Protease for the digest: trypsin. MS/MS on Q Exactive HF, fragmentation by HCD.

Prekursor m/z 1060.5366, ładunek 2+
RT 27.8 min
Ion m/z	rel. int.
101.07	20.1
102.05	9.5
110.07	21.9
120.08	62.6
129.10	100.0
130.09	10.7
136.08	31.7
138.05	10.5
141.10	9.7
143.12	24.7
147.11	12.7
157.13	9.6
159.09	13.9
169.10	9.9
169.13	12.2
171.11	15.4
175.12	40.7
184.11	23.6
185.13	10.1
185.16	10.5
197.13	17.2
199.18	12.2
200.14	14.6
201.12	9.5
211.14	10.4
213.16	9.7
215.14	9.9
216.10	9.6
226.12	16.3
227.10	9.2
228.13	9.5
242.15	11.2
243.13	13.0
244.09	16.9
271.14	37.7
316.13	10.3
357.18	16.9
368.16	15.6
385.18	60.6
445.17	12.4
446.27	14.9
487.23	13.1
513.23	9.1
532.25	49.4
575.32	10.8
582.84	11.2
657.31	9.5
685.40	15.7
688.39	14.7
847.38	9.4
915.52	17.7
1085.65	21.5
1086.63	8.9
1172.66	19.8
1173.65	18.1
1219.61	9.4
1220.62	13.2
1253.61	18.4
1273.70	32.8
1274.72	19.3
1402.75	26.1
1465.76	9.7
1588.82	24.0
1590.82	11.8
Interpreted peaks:
175.12 → y1
446.27 → y4
575.32 → y5
688.39 → y6
915.52 → y8
1172.66 → y11
1273.70 → y12
1402.75 → y13
1588.82 → y14
271.14 → b2
385.18 → b3
532.25 → b4
847.38 → b6
368.16 → b3-NH3
129.10 → a1
143.12 → int(GL-CO)
171.11 → int(GL)
200.14 → int(LN-CO)
201.12 → int(TV)
215.14 → int(LE-CO)
228.13 → int(LN)
243.13 → int(LE)
316.13 → int(WE)
102.05 → E immonium
120.08 → F immonium
159.09 → W immonium
Peptide matches: {"[Carbamidomethyl]-VNNFWETSGLNILETVAR": "70%"}